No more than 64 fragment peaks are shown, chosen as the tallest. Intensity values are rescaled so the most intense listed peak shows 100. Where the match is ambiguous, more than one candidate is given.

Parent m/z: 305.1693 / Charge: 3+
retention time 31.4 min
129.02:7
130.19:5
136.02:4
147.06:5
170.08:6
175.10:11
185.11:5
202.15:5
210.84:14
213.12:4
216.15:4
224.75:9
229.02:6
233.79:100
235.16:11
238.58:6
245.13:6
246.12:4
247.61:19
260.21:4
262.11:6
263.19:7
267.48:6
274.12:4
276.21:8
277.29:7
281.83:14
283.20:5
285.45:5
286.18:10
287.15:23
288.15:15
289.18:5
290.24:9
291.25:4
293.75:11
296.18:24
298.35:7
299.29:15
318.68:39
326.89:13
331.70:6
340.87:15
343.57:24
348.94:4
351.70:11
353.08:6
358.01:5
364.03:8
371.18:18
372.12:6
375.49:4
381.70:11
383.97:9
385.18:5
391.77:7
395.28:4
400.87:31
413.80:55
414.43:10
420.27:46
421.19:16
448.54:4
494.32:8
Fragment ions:
- 233.79: y2
- 420.27: y3
- 413.80: y7++
- 281.83: b3
- 247.61: b5++
- 383.97: b7++
- 299.29: parent-H2O+++
- 421.19: y3 isotope
Peptide: SGHVLWSK (99%)
Molecular formula: C42H64N12O11
Calculated mass: 912.4818 Da
Matched intensity: 35%
Protein's organism: Acidithiobacillus caldus

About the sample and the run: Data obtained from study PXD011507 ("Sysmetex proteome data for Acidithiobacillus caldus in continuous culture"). In terms of species, the sample is from Acidithiobacillus caldus. Experimental condition: strain: DSM 8584; genome: GCF_000175575.2; setting: axenic continuous culture, 38 °C; medium: Mackintosh basal salt medium with 5 mM potassium tetrathionate, pH 2.0. The peptides come from proteins digested with trypsin. The mass spectrometer used was LTQ Orbitrap Elite, with CID as the fragmentation method. Low-resolution MS/MS; allow 0.5 m/z on fragment masses.